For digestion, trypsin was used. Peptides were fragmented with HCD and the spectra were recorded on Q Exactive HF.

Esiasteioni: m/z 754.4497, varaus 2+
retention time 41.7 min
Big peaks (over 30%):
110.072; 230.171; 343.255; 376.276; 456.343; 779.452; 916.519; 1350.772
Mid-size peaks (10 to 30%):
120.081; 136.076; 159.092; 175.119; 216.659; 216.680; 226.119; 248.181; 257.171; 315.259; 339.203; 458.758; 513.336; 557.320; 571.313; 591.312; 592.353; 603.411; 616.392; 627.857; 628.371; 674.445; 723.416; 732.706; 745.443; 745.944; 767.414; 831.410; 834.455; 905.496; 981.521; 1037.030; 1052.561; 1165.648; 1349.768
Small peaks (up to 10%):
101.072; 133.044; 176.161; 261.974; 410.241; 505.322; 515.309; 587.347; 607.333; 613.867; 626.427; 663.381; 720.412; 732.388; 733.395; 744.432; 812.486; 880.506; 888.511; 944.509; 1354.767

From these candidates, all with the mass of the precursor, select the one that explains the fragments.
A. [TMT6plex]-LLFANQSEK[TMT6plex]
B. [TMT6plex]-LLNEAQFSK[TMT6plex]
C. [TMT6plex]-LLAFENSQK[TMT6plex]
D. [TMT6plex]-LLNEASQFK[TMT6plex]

Choice A ([TMT6plex]-LLFANQSEK[TMT6plex]). How many b and y ions match? 12 for A, 5 for B, 8 for C and 5 for D.

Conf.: very high, 99%
Peak identities:
101.072  imm Q
120.081  imm F
230.171  tag ion
315.259  a1
343.255  b1
376.276  y1
456.343  b2
505.322  y2
592.353  y3
603.411  b3
674.445  b4
720.412  y4
745.443  precursor-H2O^2
745.944  precursor-NH3^2
834.455  y5
905.496  y6
1052.561  y7
1165.648  y8